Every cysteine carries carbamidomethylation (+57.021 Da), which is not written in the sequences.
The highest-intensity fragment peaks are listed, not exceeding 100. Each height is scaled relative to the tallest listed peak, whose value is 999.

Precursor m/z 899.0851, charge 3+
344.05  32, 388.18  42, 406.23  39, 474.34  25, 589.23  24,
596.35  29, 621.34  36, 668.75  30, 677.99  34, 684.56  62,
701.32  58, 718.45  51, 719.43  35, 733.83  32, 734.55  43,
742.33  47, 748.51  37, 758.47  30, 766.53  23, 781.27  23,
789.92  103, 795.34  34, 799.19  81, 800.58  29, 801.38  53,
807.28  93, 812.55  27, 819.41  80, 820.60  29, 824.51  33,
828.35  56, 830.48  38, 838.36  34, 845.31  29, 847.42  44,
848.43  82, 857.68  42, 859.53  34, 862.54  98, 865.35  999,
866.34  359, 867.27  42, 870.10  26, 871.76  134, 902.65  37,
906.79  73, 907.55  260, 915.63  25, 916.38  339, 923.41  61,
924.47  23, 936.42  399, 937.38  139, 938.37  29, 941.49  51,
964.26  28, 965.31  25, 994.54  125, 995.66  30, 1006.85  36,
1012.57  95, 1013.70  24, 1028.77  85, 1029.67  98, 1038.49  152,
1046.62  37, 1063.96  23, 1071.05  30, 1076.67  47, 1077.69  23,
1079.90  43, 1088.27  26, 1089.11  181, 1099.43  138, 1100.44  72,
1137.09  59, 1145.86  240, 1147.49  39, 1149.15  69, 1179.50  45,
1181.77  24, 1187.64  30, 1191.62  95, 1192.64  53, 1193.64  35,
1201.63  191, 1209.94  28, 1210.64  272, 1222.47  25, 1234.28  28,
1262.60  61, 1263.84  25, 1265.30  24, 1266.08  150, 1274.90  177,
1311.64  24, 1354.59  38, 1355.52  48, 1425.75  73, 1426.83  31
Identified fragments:
621.34: y5
789.92: b13-H2O(2+)
799.19: b13(2+)
807.28: b20(3+)
848.43: y7-NH3
865.35: y7
866.34: y7 isotope
916.38: b15(2+)
936.42: y8
937.38: y8 isotope
941.49: b7
994.54: b8-H2O
995.66: b8-H2O isotope
1012.57: b8
1013.70: b8 isotope
1038.49: b17(2+)
1099.43: y9
1100.44: y9 isotope
1145.86: b19(2+) or y19(2+)
1266.08: b21-NH3(2+) or b21-H2O(2+)
1274.90: b21(2+) or y21-H2O(2+)
Top hit: EYIYDTRAKLDDIYAPFTNEEE
Reliability: almost certain
Alternatives: none
Mods: none; Molecular formula: C121H175N27O43; Calculated mass: 2694.2337 Da; Mass error: -0.1 ppm; Matched intensity: 49%; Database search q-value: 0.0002; Neutral mass: 2694.233 Da; Stretches of unproven order: E1-R7, K9-I13, P16-F17, T18-E20

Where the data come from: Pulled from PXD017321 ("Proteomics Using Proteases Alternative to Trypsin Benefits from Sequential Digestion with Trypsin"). Sample species: Schizosaccharomyces pombe OY26. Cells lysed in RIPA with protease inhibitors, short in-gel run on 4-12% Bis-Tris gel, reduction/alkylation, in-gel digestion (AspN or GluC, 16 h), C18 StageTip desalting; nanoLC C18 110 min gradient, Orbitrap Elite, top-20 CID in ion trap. Conditions of this sample: strain: oy26; material: whole cell lysate; extract: in-gel digest with GluC. Peptides were produced with Glu-C as the protease. Acquired on LTQ Orbitrap Elite with CID. Expect fragment mass errors of up to 0.5 m/z.